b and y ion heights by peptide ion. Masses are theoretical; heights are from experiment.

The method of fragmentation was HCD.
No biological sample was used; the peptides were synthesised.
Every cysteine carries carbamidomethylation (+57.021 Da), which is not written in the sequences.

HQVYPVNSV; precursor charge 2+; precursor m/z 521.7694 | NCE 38
118.086 12 y1
205.118 28 y2
264.632 4 b4++
266.125 49 b2
313.158 5 b5++
319.161 3 y3
365.193 48 b3
515.282 1 y5
528.257 100 b4
625.309 4 b5
724.378 15 b6
838.421 3 b7

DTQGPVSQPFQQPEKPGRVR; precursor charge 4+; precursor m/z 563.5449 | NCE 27
217.082 7 b2
292.685 3 y5++
345.140 4 b3
402.162 7 b4
469.780 12 y8++
480.269 27 y12+++
533.809 8 y9++
551.966 8 y14+++
597.839 21 y10++
617.339 25 y16+++
636.346 37 y17+++
671.373 9 y11++
685.315 5 b7
719.899 100 y12++
783.929 6 y13++
827.445 35 y14++
876.979 5 y15++

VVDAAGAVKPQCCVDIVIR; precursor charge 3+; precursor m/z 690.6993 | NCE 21
175.119 2 y1
199.144 24 b2
314.171 18 b3
385.208 17 b4
387.271 2 y3
456.245 20 b5
500.355 2 y4
513.267 4 b6
517.760 1 y8++
584.304 6 b7
598.808 1 b12++
615.382 2 y5
630.315 6 y10++
683.372 2 b8
694.363 13 y11++
728.358 1 b14++
743.897 25 y12++
779.416 16 y13++
807.926 100 y14++
843.445 51 y15++
874.482 1 y7
878.964 19 y16++
936.477 85 y17++
986.011 3 y18++
1259.624 3 y10

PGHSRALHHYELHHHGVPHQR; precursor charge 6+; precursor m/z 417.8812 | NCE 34
155.081 9 b2
175.119 19 y1
220.622 20 y3++
268.140 7 b5++
269.148 54 y4++
277.484 16 y7+++
303.178 56 y2
323.171 13 y8+++
368.857 7 y9+++
415.723 35 y7++
428.730 20 b8++
440.236 51 y3
484.252 11 y8++
497.260 16 b9++
537.289 100 y4
578.792 9 b10++
595.293 10 y14+++
606.311 8 b6
636.358 11 y5
643.313 32 b11++
693.379 40 y6
699.855 7 b12++
719.395 21 b7
830.438 11 y7
836.914 7 b14++
856.454 21 b8

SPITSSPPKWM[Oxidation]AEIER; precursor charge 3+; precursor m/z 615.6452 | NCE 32
175.119 15 y1
185.092 41 b2
298.176 15 b3
304.162 2 y2
399.224 11 b4
417.246 5 y3
486.256 3 b5
539.771 3 y8++
546.288 4 y4
573.288 1 b6
588.298 15 y9++
617.325 9 y5
636.824 100 y10++
680.340 19 y11++
714.845 3 b13++
723.856 17 y12++
764.361 6 y6
767.393 2 b8
774.380 49 y13++
830.922 14 y14++
879.448 1 y15++
950.440 9 y7
1078.535 2 y8
1175.588 12 y9
1272.641 3 y10

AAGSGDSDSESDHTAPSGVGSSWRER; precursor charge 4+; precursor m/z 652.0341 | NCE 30
143.081 37 b2
175.119 9 y1
200.103 9 b3
576.940 8 y16+++
609.305 25 y11++
644.823 18 y12++
648.965 28 y18+++
687.307 15 y19+++
695.347 14 y13++
716.318 32 y20+++
754.660 28 y21+++
763.877 12 y14++
767.992 16 b24+++
773.667 73 y22+++
802.678 35 y23+++
821.390 11 y15++
821.685 100 y24+++
864.906 10 y16++
929.427 13 y17++
972.943 12 y18++
1030.457 8 y19++
1073.973 9 y20++

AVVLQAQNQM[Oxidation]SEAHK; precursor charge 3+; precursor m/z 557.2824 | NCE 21
147.113 1 y1
171.113 30 b2
270.181 18 b3
284.172 1 y2
355.209 1 y3
359.663 1 y6++
383.265 5 b4
423.692 1 y7++
480.714 2 y8++
484.251 1 y4
511.324 2 b5
544.743 4 y9++
571.283 1 y5
580.262 20 y10++
582.361 1 b6
644.291 40 y11++
700.833 62 y12++
710.420 1 b7
750.367 100 y13++
762.367 1 b14++
799.901 1 y14++
846.377 1 y7
960.420 1 y8
1088.479 1 y9
1159.516 1 y10

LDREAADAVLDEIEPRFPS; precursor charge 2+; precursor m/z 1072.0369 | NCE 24
203.103 5 y2
385.219 3 b3
603.325 84 y5
732.367 3 y6
771.363 72 b7
845.452 9 y7
897.455 13 b16++
941.469 4 b9
957.981 100 y17++
970.989 18 b17++
974.494 55 y8
1019.516 8 b18++
1054.553 11 b10
1089.521 3 y9
1169.580 44 b11
1202.605 4 y10
1298.622 5 b12
1372.711 40 y12
1540.749 31 b14

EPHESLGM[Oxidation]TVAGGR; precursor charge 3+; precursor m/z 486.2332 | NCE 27
175.119 1 y1
230.137 2 y5++
232.140 1 y2
289.162 22 y3
360.199 100 y4
449.192 5 b8++
459.267 21 y5
499.716 2 b9++
560.315 22 y6
580.236 1 b5
693.320 2 b6
750.342 11 b7
897.377 6 b8
998.425 5 b9

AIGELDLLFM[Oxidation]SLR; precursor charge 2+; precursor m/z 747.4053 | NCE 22
175.119 14 y1
185.128 28 b2
242.150 12 b3
288.203 7 y2
371.193 56 b4
375.235 27 y3
484.277 31 b5
522.270 38 y4
599.304 34 b6
655.345 37 y11++
669.339 100 y5
711.887 11 y12++
712.388 56 b7
782.423 72 y6
825.472 43 b8
895.507 40 y7
972.540 17 b9
1010.534 78 y8
1119.575 10 b10
1123.618 51 y9
1309.682 61 y11

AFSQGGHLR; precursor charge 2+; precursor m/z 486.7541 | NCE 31
175.119 10 y1
219.113 34 b2
270.156 1 y5++
288.203 6 y2
306.145 7 b3
334.185 5 y6++
377.701 44 y7++
425.262 4 y3
434.203 1 b4
451.236 19 y8++
482.283 10 y4
491.225 1 b5
539.305 68 y5
667.363 28 y6
685.305 2 b7
754.395 100 y7
798.389 1 b8
901.464 2 y8